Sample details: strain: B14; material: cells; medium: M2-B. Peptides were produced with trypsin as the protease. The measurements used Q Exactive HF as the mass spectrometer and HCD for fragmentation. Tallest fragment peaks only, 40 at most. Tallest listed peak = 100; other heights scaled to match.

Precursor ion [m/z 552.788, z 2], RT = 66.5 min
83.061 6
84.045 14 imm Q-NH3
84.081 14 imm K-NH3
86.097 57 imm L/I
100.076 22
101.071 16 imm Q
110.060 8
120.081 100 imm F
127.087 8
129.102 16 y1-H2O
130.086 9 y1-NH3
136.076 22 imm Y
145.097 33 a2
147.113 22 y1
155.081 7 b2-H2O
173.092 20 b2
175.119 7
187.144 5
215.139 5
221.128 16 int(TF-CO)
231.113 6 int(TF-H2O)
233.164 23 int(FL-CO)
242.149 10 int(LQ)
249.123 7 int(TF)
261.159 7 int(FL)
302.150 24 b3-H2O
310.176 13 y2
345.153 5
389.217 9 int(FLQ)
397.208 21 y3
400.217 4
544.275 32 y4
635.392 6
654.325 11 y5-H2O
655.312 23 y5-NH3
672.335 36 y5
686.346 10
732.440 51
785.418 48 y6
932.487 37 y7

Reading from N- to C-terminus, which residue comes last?
That is lysine (K).

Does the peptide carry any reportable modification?
Nope.

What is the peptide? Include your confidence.
ATFLQFSYK (99%)

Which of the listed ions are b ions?
b2.

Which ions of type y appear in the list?
y1, y2, y3, y4, y5, y6 and y7.